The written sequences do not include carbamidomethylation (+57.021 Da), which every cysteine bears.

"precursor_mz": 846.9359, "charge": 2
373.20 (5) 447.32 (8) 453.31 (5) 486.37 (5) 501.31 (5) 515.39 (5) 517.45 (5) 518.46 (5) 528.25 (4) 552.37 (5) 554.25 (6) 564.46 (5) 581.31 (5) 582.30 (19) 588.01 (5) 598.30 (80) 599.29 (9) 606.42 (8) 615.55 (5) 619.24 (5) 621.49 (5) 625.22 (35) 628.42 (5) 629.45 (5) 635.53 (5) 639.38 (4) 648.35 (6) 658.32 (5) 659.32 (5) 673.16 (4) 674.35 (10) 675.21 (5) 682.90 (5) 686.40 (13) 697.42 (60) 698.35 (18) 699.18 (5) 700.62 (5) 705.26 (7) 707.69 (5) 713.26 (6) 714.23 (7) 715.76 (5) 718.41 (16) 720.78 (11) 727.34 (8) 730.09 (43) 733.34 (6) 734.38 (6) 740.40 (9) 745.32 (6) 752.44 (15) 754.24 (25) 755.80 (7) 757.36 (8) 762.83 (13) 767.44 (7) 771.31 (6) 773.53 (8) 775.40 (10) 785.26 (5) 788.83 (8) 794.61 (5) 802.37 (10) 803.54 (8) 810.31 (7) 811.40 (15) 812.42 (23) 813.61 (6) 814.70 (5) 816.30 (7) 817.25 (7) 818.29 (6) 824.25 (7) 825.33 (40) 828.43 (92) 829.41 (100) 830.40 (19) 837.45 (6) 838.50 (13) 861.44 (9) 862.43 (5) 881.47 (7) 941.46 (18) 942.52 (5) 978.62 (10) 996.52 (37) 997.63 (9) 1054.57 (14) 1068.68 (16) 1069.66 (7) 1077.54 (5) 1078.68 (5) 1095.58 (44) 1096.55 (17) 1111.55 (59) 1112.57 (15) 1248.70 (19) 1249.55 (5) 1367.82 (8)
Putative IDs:
1. FSPLHGLEDVPQTPR: firm
Chemical formula: C76H117N21O23 | Precursor mass error: -3.5 ppm | Backbone bonds with an ion: 11 of 14 | Precursor neutral mass: 1691.857 Da | Residues the ladder does not order: P3-L4, T13-R15
Fragment ions:
373.20  y3
501.31  y4
554.25  a5
581.31  y5-NH3
582.30  b5
598.30  y5
599.29  y5 iso1
625.22  y11^2
639.38  b6
697.42  y6
698.35  y6 iso1
730.09  y13^2
752.44  b7
773.53  y14^2
812.42  y7
813.61  y7 iso1
881.47  b8
941.46  y8
942.52  y8 iso1
996.52  b9
997.63  b9 iso1
1054.57  y9
1077.54  b10-H2O
1095.58  b10
1096.55  b10 iso1
1111.55  y10
1112.57  y10 iso1
1248.70  y11
1249.55  y11 iso1

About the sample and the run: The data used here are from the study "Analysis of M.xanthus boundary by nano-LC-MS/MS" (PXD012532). organism=Myxococcus xanthus DK 1622. Proteomics of Myxococcus xanthus colony boundaries formed between wild-type DK1622 and the incompatible immunity mutant ΔMXAN_0049 on agar plates. Cells from the boundary zone are compared with cells from non-boundary interaction zones (DK1622 against DK1622 and ΔMXAN_0049 against ΔMXAN_0049), with three biological replicates each. Experimental condition: strain: DK1622; material: colony cells from interaction zone; medium: CTT agar (1.5%); pairing: wild type with wild type (non-boundary); genotype: wild type. Digest: trypsin. MS/MS on LTQ Orbitrap Velos, fragmentation by CID. Expect fragment mass errors of up to 0.5 m/z.